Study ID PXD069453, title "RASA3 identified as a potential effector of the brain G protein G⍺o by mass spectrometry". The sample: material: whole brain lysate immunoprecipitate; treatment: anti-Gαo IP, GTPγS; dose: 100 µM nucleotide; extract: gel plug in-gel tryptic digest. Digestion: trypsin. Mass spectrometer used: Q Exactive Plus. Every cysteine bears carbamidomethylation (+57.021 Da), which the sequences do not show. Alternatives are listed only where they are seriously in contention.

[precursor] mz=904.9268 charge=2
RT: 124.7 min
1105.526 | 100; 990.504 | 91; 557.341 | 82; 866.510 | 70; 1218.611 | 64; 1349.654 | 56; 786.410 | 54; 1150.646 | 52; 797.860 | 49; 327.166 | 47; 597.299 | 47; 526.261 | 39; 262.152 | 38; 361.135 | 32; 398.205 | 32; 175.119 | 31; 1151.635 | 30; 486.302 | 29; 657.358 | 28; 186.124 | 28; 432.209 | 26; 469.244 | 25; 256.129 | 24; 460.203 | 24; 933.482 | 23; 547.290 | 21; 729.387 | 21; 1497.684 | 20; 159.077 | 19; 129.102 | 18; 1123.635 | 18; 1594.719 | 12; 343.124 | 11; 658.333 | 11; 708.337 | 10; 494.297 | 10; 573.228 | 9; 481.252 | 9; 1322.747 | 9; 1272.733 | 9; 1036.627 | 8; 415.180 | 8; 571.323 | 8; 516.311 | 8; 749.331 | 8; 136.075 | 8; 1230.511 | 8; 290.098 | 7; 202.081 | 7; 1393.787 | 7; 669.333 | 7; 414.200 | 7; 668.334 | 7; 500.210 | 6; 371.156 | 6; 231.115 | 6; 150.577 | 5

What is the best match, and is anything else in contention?
ASSDVMLN[+0.9840]GFGGDAPTLR 0.99

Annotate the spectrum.
y11 1105.526; y10 990.504; y5 557.341; y12 1218.611; y13 1349.654; y8 786.410; b4 361.135; y1 175.119; y4 486.302; a5 432.209; b5 460.203; y9 933.482; y7 729.387; b2 159.077; b4-H2O 343.124; b6-H2O 573.228; int(SSD) 290.098; int(VM) 231.115

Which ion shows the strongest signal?
The signal at m/z 1105.526 is annotated y11: the last 11 residues (NGFGGDAPTLR), charge 1+.

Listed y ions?
y1, y4, y5, y7, y8, y9, y10, y11, y12 and y13.

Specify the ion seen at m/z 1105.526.
m/z: 1105.526 | Ion: y11 | Description: the last 11 residues (NGFGGDAPTLR), charge 1+

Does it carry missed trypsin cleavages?
No missed cleavages.